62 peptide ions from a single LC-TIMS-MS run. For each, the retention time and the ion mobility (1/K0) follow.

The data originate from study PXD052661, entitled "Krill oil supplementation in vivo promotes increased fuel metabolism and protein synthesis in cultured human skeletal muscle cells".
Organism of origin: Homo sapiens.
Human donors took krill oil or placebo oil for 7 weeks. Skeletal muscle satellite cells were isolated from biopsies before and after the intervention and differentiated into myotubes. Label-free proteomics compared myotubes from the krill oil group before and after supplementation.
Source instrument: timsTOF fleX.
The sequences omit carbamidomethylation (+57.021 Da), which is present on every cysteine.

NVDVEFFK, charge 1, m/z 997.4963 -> 1/K0 1.274, RT 29.6 min
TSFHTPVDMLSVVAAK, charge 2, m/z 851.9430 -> 1/K0 1.005, RT 38.6 min
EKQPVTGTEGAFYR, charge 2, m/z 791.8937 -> 1/K0 0.926, RT 14.6 min
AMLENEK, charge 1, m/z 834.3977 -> 1/K0 1.206, RT 8.1 min
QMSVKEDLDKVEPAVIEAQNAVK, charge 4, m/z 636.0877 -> 1/K0 0.866, RT 32.9 min
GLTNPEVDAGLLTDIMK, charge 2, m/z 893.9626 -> 1/K0 1.008, RT 49.6 min
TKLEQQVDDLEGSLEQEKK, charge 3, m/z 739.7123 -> 1/K0 0.901, RT 26.1 min
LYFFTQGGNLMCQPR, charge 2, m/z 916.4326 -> 1/K0 1.032, RT 39.3 min
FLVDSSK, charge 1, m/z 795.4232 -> 1/K0 1.179, RT 14.8 min
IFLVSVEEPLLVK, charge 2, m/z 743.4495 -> 1/K0 0.967, RT 48.6 min
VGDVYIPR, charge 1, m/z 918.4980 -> 1/K0 1.275, RT 19.5 min
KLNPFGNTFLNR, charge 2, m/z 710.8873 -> 1/K0 0.924, RT 27.8 min
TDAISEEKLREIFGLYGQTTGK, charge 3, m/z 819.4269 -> 1/K0 0.885, RT 40.1 min
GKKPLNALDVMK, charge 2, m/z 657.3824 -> 1/K0 0.900, RT 15.6 min
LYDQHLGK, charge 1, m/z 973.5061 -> 1/K0 1.274, RT 8.8 min
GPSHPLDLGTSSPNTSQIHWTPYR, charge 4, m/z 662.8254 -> 1/K0 0.865, RT 28.2 min
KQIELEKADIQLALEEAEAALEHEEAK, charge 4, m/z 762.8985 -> 1/K0 0.924, RT 49.7 min
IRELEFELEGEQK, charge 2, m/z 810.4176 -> 1/K0 0.950, RT 25.4 min
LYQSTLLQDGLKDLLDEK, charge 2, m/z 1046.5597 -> 1/K0 1.171, RT 49.6 min
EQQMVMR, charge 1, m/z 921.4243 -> 1/K0 1.226, RT 9.8 min
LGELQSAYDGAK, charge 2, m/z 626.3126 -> 1/K0 0.882, RT 17.5 min
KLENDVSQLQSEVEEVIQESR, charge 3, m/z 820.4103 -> 1/K0 0.859, RT 48.4 min
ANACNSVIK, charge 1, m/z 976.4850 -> 1/K0 1.274, RT 8.4 min
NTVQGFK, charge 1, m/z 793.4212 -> 1/K0 1.179, RT 8.7 min
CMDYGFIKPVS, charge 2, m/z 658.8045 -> 1/K0 0.880, RT 30.4 min
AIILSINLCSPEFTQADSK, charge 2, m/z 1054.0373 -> 1/K0 1.098, RT 46.5 min
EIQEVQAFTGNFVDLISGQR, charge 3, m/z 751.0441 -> 1/K0 0.901, RT 55.4 min
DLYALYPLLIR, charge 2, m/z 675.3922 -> 1/K0 0.889, RT 55.3 min
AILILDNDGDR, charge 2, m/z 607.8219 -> 1/K0 0.859, RT 28.1 min
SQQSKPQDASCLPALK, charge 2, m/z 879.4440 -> 1/K0 0.997, RT 15.9 min
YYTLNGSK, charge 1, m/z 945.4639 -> 1/K0 1.272, RT 11.6 min
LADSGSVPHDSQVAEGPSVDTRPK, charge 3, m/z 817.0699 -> 1/K0 0.981, RT 15.4 min
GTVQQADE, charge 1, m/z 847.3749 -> 1/K0 1.163, RT 6.5 min
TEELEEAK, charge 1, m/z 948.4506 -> 1/K0 1.274, RT 8.1 min
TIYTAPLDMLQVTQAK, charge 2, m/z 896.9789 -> 1/K0 1.040, RT 44.2 min
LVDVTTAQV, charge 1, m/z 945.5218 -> 1/K0 1.266, RT 26.8 min
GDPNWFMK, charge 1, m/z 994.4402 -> 1/K0 1.275, RT 25.9 min
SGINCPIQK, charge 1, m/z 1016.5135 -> 1/K0 1.273, RT 11.3 min
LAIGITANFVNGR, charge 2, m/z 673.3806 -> 1/K0 0.897, RT 35.5 min
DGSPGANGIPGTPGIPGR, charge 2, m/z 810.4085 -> 1/K0 0.917, RT 25.7 min
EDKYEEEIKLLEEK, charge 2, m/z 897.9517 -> 1/K0 1.050, RT 26.1 min
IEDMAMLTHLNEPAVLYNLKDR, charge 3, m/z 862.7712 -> 1/K0 1.023, RT 40.6 min
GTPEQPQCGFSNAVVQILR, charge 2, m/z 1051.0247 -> 1/K0 1.070, RT 41.5 min
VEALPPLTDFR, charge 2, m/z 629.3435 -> 1/K0 0.879, RT 33.3 min
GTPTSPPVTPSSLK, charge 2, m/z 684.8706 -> 1/K0 0.887, RT 19.9 min
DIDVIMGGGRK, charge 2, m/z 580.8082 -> 1/K0 0.855, RT 19.7 min
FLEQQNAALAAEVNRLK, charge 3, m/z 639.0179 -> 1/K0 0.867, RT 31.5 min
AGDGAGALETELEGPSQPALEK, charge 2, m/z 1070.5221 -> 1/K0 1.090, RT 30.4 min
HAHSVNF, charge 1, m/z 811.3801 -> 1/K0 1.153, RT 7.5 min
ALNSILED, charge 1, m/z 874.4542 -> 1/K0 1.241, RT 30.0 min
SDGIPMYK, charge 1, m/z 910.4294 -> 1/K0 1.256, RT 17.3 min
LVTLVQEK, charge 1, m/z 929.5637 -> 1/K0 1.273, RT 18.0 min
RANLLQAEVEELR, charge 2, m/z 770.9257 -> 1/K0 0.973, RT 27.6 min
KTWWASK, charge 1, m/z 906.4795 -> 1/K0 1.245, RT 12.1 min
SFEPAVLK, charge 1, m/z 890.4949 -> 1/K0 1.247, RT 16.8 min
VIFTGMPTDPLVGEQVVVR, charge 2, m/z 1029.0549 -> 1/K0 1.082, RT 46.5 min
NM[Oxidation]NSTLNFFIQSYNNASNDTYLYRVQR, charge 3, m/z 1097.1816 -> 1/K0 0.989, RT 32.0 min
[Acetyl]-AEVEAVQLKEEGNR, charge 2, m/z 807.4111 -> 1/K0 0.991, RT 22.4 min
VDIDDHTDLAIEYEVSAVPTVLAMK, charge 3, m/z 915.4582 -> 1/K0 0.926, RT 52.8 min
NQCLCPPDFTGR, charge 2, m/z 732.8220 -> 1/K0 0.902, RT 23.8 min
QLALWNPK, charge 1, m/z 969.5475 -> 1/K0 1.275, RT 26.4 min
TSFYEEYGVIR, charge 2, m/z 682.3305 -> 1/K0 0.894, RT 29.1 min